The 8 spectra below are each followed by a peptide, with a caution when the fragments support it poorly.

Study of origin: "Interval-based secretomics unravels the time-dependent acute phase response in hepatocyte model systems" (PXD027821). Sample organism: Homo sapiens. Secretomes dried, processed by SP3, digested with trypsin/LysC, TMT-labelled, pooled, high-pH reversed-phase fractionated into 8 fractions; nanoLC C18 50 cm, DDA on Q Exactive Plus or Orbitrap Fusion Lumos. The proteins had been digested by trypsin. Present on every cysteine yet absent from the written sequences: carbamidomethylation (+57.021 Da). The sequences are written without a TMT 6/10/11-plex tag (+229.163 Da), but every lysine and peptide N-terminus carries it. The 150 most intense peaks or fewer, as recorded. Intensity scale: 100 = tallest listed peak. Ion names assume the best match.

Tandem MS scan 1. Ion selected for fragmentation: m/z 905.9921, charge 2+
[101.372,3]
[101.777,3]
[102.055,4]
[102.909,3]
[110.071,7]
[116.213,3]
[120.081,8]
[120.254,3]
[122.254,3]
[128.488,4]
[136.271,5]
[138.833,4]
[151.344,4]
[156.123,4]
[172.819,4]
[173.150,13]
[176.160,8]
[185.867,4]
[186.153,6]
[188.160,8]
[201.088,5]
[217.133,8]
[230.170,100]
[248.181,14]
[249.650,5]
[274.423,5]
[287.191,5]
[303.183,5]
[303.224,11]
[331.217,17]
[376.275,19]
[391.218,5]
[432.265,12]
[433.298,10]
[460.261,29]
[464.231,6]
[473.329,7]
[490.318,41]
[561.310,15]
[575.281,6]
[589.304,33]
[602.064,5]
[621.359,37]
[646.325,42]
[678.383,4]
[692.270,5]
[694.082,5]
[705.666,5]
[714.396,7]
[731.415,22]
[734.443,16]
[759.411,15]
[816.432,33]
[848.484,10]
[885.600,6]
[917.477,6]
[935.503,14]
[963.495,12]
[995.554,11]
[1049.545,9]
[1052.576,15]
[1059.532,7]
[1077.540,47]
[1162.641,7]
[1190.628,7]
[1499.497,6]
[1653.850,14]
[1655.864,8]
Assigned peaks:
376.275,y1+ +K
433.298,y2+ +G
490.318,y3+ +G
621.359,y4+ +M
734.443,y5+ +I
848.484,y6+ +N
995.554,y7+ +F
1052.576,y8+ +G
331.217,b1+ +T
460.261,b2+ +E
589.304,b3+ +E
646.325,b4+ +G
759.411,b5+ +L
816.432,b6+ +G
963.495,b7+ +F
1077.540,b8+ +N
1190.628,b9+ +I
1059.532,b8-H2O+
303.224,a1+
432.265,a2+
561.310,a3+
731.415,a5+
935.503,a7+
1049.545,a8+
102.055,immonium E
120.081,immonium F
230.170,intact tag
Plausible peptides:
1) TEEGLGFNIMGGK	0.99
Share of listed intensity explained: 72%
Backbone bonds with an ion: 12 of 12
Protein match: Protein lin-7 homolog C (LIN7C, Q9NUP9)
Precursor neutral mass: 1809.970 Da
Residues the ladder does not order: none

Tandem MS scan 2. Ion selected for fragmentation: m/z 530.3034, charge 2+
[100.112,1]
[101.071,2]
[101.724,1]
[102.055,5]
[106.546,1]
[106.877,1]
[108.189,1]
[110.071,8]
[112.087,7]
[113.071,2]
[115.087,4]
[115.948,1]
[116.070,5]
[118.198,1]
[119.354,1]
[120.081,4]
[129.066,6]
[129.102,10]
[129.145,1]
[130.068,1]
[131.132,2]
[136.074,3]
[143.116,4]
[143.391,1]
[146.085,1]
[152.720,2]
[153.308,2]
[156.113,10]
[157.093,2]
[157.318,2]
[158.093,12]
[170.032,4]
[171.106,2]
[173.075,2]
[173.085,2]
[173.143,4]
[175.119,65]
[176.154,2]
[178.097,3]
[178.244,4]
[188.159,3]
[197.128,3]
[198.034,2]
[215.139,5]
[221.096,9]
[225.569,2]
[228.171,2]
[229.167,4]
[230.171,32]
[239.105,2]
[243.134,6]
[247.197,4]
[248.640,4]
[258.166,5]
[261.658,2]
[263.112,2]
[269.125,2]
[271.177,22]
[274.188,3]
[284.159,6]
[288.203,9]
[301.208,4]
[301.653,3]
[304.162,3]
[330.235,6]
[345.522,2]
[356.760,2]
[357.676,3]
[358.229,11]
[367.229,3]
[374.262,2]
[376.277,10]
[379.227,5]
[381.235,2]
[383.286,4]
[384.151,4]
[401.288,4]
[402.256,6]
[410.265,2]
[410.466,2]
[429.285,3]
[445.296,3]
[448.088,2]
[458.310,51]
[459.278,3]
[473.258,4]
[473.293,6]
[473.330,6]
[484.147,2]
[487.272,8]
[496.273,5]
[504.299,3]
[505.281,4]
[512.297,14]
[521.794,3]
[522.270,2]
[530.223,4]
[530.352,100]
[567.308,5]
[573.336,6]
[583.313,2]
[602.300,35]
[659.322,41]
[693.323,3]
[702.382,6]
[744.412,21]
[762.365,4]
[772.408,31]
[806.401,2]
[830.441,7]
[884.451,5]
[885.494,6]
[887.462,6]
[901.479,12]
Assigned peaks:
175.119,y1+ +R
288.203,y2+ +L
458.310,y4+ +LG
702.382,y6+ +DE
358.229,b2+ +GA
473.258,b3+ +D
602.300,b4+ +E
772.408,b6+ +LG
885.494,b7+ +L
158.093,y1-NH3+
271.177,y2-NH3+
330.235,a2+
744.412,a6+
521.794,precursor-NH3++
102.055,immonium E
112.087,immonium R-NH3
230.171,intact tag
129.145,tag reporter
131.132,tag reporter
Plausible peptides:
1) GADELGLR	0.50
2) QEGLDLR	0.10
3) GADEGLLR	0.05
4) QEVADLR	0.05
Precursor neutral mass: 1058.592 Da

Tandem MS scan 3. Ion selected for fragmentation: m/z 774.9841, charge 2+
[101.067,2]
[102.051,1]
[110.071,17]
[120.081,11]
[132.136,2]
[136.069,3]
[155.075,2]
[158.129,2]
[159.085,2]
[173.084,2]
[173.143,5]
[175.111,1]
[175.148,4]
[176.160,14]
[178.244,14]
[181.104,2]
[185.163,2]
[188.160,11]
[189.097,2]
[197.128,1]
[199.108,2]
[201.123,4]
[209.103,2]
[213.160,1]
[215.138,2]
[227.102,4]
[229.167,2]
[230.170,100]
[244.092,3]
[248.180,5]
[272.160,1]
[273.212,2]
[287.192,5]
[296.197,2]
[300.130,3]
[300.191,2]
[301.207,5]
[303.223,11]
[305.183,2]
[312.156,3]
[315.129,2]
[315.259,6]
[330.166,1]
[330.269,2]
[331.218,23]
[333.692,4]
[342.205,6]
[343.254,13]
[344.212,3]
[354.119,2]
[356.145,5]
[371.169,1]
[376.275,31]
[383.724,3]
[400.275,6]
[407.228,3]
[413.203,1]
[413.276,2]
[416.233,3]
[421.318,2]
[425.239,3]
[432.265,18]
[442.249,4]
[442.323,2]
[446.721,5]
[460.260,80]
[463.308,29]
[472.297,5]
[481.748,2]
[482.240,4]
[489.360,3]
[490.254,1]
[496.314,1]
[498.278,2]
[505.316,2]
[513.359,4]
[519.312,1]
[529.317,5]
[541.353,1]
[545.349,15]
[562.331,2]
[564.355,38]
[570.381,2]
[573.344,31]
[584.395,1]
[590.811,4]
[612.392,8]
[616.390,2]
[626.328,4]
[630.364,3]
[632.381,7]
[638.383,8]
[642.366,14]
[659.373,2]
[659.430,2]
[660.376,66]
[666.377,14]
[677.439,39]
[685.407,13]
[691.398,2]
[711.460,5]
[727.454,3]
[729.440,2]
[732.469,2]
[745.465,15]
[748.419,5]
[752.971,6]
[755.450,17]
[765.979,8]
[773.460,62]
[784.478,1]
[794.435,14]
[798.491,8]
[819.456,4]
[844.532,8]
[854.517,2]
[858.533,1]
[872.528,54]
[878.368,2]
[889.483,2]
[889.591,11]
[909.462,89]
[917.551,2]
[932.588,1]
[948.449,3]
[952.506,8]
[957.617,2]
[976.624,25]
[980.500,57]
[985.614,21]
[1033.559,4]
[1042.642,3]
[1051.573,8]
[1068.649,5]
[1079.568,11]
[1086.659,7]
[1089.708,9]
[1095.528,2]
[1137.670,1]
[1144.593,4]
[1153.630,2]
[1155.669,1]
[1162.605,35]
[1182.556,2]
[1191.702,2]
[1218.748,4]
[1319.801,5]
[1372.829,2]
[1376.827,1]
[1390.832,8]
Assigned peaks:
376.275,y1+ +K
463.308,y2+ +S
564.355,y3+ +T
677.439,y4+ +L
889.591,y6+ +LV
976.624,y7+ +S
1089.708,y8+ +I
1218.748,y9+ +E
331.218,b1+ +T
460.260,b2+ +E
573.344,b3+ +I
660.376,b4+ +S
872.528,b6+ +LV
985.614,b7+ +L
1086.659,b8+ +T
659.430,y4-H2O+
442.249,b2-H2O+
642.366,b4-H2O+
755.450,b5-H2O+
854.517,b6-H2O+
1068.649,b8-H2O+
303.223,a1+
432.265,a2+
632.381,a4+
844.532,a6+
957.617,a7+
765.979,precursor-H2O++
185.163,LV-CO internal
197.128,LT-H2O internal
201.123,IS internal
213.160,LV internal
215.138,LT internal
300.191,SLV internal
312.156,EIS-H2O internal
330.166,EIS internal
413.276,ISLV internal
230.170,intact tag
Plausible peptides:
1) TEISLVLTSK	0.99
Share of listed intensity explained: 49%
Backbone bonds with an ion: 8 of 9
Protein match: Ras GTPase-activating-like protein IQGAP2 (IQGAP2, Q13576)
Precursor neutral mass: 1547.954 Da
Residues the ladder does not order: L5-V6

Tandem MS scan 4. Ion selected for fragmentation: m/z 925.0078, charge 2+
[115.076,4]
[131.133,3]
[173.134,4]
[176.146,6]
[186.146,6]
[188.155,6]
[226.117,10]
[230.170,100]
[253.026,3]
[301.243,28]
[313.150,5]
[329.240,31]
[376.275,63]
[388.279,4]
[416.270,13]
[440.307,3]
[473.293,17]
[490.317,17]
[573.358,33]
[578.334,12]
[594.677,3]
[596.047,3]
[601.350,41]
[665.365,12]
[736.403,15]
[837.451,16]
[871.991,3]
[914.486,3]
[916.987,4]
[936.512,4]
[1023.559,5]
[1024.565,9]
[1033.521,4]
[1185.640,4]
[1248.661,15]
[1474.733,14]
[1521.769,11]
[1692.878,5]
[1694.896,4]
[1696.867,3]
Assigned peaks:
376.275,y1+ +K
578.334,y3+ +SD
665.365,y4+ +S
736.403,y5+ +A
837.451,y6+ +T
936.512,y7+ +V
1023.559,y8+ +S
1248.661,y10+ +PQ
329.240,b1+ +V
416.270,b2+ +S
473.293,b3+ +G
601.350,b4+ +Q
301.243,a1+
388.279,a2+
573.358,a4+
226.117,QP internal
313.150,PQS internal
230.170,intact tag
131.133,tag reporter
Plausible peptides:
1) VSGQPQSVTASSDK	0.99
Share of listed intensity explained: 78%
Backbone bonds with an ion: 11 of 13
Protein match: ADP-ribosylation factor GTPase-activating protein 1 (ARFGAP1, Q8N6T3)
Precursor neutral mass: 1848.001 Da
Residues the ladder does not order: P5-Q6, S12-D13

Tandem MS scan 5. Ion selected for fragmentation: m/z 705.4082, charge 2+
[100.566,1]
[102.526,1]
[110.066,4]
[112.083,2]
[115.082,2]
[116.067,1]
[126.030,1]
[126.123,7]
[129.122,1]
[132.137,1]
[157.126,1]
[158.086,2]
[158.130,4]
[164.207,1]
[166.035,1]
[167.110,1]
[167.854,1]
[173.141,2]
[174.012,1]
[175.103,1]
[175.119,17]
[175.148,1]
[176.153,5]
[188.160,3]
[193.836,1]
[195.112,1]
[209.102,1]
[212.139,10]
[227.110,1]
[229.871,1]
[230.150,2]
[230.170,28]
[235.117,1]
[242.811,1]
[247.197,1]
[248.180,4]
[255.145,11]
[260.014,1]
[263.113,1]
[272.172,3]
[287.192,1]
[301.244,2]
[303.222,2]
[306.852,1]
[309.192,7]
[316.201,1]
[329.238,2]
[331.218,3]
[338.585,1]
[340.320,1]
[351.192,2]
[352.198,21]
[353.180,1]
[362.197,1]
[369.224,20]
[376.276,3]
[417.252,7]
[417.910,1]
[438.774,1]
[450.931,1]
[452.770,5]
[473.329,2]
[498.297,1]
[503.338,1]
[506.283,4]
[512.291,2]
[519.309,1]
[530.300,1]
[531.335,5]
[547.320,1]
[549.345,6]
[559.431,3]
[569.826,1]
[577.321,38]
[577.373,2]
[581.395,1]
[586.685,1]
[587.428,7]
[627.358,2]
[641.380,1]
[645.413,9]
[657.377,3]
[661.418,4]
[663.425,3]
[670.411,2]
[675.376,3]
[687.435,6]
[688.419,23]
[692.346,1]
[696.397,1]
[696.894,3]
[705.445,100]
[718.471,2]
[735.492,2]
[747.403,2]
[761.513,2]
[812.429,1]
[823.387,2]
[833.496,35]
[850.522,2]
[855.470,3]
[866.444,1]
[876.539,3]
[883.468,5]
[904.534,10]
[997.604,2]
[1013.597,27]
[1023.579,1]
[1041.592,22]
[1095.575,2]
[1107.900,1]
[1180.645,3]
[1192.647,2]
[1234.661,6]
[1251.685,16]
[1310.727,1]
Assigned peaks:
175.119,y1+ +R
272.172,y2+ +P
369.224,y3+ +P
506.283,y4+ +H
577.321,y5+ +A
692.346,y6+ +D
823.387,y7+ +M
587.428,b1+ +K
718.471,b2+ +M
833.496,b3+ +D
904.534,b4+ +A
452.770,b4++
1041.592,b5+ +H
569.826,b6++ +P
255.145,y2-NH3+
352.198,y3-NH3+
1023.579,b5-H2O+
512.291,b5-H2O++
559.431,a1+
876.539,a4+
1013.597,a5+
696.397,precursor-H2O++
696.894,precursor-NH3++
195.112,PP internal
209.102,AH internal
235.117,HP internal
230.170,intact tag
126.123,tag reporter
Plausible peptides:
1) KMDAHPPR	0.99
Share of listed intensity explained: 46%
Backbone bonds with an ion: 7 of 7
Precursor neutral mass: 1408.802 Da
Residues the ladder does not order: none

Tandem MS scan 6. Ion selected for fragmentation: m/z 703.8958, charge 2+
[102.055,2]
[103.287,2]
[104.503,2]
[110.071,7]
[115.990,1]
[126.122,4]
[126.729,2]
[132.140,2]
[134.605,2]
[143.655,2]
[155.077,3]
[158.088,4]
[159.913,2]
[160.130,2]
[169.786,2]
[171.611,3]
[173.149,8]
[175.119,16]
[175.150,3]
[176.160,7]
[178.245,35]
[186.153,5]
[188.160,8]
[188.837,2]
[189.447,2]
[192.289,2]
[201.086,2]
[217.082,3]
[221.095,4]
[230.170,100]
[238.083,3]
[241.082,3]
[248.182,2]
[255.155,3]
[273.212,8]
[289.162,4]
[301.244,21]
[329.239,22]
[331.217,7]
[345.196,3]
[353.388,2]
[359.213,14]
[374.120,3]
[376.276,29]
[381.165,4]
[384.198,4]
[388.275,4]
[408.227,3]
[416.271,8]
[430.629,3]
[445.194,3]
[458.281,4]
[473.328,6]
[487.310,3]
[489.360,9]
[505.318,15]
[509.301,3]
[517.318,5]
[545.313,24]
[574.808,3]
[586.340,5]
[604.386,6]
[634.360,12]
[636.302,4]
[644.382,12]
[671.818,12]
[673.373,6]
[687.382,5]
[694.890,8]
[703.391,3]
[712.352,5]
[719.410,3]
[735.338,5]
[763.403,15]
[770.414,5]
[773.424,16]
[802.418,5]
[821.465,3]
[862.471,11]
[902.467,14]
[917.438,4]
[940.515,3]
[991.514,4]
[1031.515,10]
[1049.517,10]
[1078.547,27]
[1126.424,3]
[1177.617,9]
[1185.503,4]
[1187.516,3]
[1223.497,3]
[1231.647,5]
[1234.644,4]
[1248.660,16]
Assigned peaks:
376.276,y1+ +K
505.318,y2+ +E
634.360,y3+ +E
763.403,y4+ +E
862.471,y5+ +V
991.514,y6+ +E
1078.547,y7+ +S
329.239,b1+ +V
416.271,b2+ +S
545.313,b3+ +E
644.382,b4+ +V
773.424,b5+ +E
902.467,b6+ +E
1031.515,b7+ +E
487.310,y2-H2O+
301.244,a1+
388.275,a2+
517.318,a3+
694.890,precursor-H2O++
445.194,SEVE internal
102.055,immonium E
230.170,intact tag
126.122,tag reporter
Plausible peptides:
1) VSEVEEEK	0.99
Share of listed intensity explained: 51%
Backbone bonds with an ion: 7 of 7
Protein match: U4/U6.U5 tri-snRNP-associated protein 1 (SART1, O43290)
Precursor neutral mass: 1405.777 Da
Residues the ladder does not order: none

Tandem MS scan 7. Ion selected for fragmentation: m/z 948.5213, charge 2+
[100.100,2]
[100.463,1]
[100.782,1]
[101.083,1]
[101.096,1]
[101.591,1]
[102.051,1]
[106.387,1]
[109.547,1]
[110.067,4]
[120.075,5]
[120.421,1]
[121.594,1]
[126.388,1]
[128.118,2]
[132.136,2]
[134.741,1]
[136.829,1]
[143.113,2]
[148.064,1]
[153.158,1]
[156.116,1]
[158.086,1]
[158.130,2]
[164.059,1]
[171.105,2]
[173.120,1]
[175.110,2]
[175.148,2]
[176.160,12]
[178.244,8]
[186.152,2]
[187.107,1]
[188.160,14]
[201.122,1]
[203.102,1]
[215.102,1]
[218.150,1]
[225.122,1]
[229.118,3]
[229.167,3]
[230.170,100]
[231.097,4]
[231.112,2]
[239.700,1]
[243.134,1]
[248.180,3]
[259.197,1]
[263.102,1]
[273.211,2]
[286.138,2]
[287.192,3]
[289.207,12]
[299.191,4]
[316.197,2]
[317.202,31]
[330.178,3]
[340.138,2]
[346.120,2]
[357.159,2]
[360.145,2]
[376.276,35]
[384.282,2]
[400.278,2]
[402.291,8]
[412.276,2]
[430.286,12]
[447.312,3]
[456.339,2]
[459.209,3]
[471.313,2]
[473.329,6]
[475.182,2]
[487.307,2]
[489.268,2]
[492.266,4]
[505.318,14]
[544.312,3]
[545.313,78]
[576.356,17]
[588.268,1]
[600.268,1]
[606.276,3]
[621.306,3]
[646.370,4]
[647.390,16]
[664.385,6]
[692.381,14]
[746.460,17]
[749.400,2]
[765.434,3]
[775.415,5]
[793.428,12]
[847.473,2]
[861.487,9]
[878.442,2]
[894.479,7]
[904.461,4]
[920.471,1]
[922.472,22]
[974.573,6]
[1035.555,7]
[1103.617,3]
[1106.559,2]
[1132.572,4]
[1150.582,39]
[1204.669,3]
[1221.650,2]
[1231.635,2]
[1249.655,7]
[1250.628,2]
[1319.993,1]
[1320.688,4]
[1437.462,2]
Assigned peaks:
376.276,y1+ +K
505.318,y2+ +E
576.356,y3+ +A
647.390,y4+ +A
746.460,y5+ +V
861.487,y6+ +D
974.573,y7+ +L
1103.617,y8+ +E
1204.669,y9+ +T
317.202,b1+ +S
430.286,b2+ +L
545.313,b3+ +D
692.381,b4+ +F
793.428,b5+ +T
922.472,b6+ +E
1035.555,b7+ +L
1150.582,b8+ +D
1249.655,b9+ +V
1320.688,b10+ +A
487.307,y2-H2O+
412.276,b2-H2O+
775.415,b5-H2O+
904.461,b6-H2O+
1132.572,b8-H2O+
1231.635,b9-H2O+
289.207,a1+
402.291,a2+
664.385,a4+
765.434,a5+
894.479,a6+
1221.650,a9+
187.107,DV-CO internal
201.122,LD-CO internal
203.102,TE-CO internal
215.102,DV internal
225.122,EL-H2O internal
229.118,LD internal
231.097,TE internal
243.134,EL internal
263.102,DF internal
286.138,DVA internal
459.209,TELD internal
230.170,intact tag
Plausible peptides:
1) SLDFTELDVAAEK	0.99
Share of listed intensity explained: 76%
Backbone bonds with an ion: 12 of 12
Protein match: Angiotensinogen (AGT, P01019)
Precursor neutral mass: 1895.028 Da
Residues the ladder does not order: none

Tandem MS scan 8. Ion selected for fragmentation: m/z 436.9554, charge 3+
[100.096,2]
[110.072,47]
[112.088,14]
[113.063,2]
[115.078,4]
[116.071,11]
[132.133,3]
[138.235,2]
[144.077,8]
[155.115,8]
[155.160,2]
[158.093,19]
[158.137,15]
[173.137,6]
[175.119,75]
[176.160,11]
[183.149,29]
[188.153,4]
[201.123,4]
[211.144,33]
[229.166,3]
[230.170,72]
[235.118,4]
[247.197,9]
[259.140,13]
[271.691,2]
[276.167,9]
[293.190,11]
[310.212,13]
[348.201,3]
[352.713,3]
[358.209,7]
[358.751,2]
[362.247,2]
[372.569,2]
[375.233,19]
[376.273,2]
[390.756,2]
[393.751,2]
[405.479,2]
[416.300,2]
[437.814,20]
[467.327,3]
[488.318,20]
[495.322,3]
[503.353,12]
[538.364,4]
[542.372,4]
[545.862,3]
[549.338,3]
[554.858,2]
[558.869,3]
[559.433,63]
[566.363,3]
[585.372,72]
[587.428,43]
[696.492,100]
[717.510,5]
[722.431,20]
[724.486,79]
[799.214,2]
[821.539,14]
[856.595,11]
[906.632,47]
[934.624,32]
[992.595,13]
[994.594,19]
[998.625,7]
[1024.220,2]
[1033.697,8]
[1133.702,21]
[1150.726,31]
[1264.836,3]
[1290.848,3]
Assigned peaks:
175.119,y1+ +R
276.167,y2+ +T
375.233,y3+ +V
488.318,y4+ +L
585.372,y5+ +P
293.190,y5++
722.431,y6+ +H
587.428,b1+ +K
724.486,b2+ +H
821.539,b3+ +P
934.624,b4+ +L
1033.697,b5+ +V
158.093,y1-NH3+
259.140,y2-NH3+
358.209,y3-NH3+
352.713,y6-H2O++
558.869,b6-H2O++
559.433,a1+
696.492,a2+
906.632,a4+
183.149,PL-CO internal
201.123,VT internal
211.144,PL internal
235.118,HP internal
310.212,PLV internal
348.201,HPL internal
110.072,immonium H
112.088,immonium R-NH3
230.170,intact tag
Plausible peptides:
1) KHPLVTR	0.99
Share of listed intensity explained: 76%
Backbone bonds with an ion: 6 of 6
Protein match: Glycogen debranching enzyme (AGL, P35573)
Precursor neutral mass: 1307.844 Da
Residues the ladder does not order: none